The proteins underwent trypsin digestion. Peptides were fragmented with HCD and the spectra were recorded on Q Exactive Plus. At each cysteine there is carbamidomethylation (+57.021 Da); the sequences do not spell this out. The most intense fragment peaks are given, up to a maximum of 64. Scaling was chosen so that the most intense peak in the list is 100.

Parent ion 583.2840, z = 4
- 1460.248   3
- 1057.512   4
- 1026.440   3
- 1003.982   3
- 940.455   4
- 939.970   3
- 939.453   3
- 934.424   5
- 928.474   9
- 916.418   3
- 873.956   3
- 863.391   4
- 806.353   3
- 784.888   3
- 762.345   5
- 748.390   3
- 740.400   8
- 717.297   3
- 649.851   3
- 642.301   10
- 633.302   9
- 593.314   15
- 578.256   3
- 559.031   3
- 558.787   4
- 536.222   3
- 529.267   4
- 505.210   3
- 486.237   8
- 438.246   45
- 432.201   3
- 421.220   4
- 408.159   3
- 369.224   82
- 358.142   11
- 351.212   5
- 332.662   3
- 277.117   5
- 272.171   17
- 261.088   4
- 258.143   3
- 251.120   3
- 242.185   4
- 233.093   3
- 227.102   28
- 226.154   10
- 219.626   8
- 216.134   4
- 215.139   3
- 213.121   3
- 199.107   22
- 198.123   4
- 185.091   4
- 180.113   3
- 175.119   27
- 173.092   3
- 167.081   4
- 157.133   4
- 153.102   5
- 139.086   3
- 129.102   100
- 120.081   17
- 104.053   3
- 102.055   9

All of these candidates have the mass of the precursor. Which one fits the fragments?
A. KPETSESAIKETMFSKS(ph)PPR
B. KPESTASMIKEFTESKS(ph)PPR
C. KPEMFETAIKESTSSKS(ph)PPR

C, KPEMFETAIKESTSSKS(ph)PPR. Matching b and y ions: 7 for A, 7 for B and 16 for C.

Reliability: 0.99
Labelled peaks: 102.055 Imm-E; 104.053 Imm-M; 120.081 Imm-F; 173.092 int. TA; 175.119 y1; 198.123 int. SK-H2O; 199.107 int. PE-CO; 216.134 int. SK; 219.626 y4-H3PO4^2+; 226.154 b2; 227.102 int. PE; 233.093 int. EM-CO; 242.185 int. IK; 251.120 y6^3+; 258.143 int. KE; 261.088 int. EM; 272.171 y2; 277.117 int. FE; 332.662 y5^2+; 351.212 y3-H2O; 358.142 int. PEM; 369.224 y3; 408.159 int. EMF; 432.201 b7^2+; 438.246 y4-H3PO4; 486.237 b4; 505.210 int. PEMF; 529.267 y10-H3PO4^2+; 536.222 y4; 558.787 parent-H3PO4^4+; 578.256 y10^2+; 593.314 y11-H3PO4^2+; 633.302 b5; 642.301 y11^2+; 649.851 y12-H3PO4^2+; 740.400 y7-H3PO4; 762.345 b6; 784.888 y14^2+; 863.391 b7; 873.956 y16-H3PO4^2+; 916.418 b8-H2O; 928.474 y9-H3PO4; 934.424 b8; 1003.982 y18-H3PO4^2+; 1057.512 y10-H3PO4